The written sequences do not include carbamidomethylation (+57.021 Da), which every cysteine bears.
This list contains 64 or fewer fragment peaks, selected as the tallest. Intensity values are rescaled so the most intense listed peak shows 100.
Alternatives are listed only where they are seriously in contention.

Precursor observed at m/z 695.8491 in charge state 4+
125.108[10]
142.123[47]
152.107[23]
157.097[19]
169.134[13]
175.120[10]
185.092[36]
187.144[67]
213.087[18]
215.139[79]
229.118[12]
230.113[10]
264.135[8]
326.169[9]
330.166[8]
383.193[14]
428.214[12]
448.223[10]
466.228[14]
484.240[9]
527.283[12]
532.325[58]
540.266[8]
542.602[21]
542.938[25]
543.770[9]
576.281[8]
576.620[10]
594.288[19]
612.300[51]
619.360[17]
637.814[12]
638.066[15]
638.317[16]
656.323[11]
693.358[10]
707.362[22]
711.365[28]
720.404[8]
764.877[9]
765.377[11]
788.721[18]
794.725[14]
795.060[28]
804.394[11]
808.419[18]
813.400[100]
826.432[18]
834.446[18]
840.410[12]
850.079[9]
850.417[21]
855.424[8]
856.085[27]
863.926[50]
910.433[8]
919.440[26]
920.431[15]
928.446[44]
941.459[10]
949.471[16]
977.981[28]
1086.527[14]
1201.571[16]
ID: LTPSPTTQVETPDLVDHDNTSPLFR
Probability: 99%
Next best: nothing close
PTMs: none
Molecular formula: C121H190N32O43
Calculated mass: 2779.3665 Da
Precursor error: +0.3 ppm
Bonds covered: 16 of 24
Protein match: Tyrosine-protein phosphatase non-receptor type 12 (PTPN12, Q05209)
Residues: 568-592
Organism: Homo sapiens
Annotated peaks:
int. PS-CO 157.10
y1 175.12
int. PS 185.09
a2 187.14
int. PD 213.09
b2 215.14
int. VE 229.12
int. TQ 230.11
int. PDL 326.17
int. VET 330.17
int. TPSP 383.19
int. PTTQ 428.21
int. PSPTT 484.24
int. PTTQV 527.28
y4 532.33
int. PDLVD 540.27
y14+++ 542.60
y14+++ iso1 542.94
y9++ 543.77
y15+++ 576.28
y15+++ iso1 576.62
int. PSPTTQ 612.30
y5 619.36
int. PTTQVE 656.32
y12++ 707.36
y6 720.40
y13++ 764.88
y13++ iso1 765.38
y21+++ 794.73
y21+++ iso1 795.06
y14-H2O++ 804.39
b8-H2O 808.42
y14++ 813.40
b8 826.43
y7 834.45
y23+++ 856.09
y15++ 863.93
y16-H2O++ 919.44
y16++ 928.45
y8 949.47
y17++ 977.98
y9 1086.53
y10 1201.57

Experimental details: This one is from Homo sapiens. Acquired with HCD fragmentation.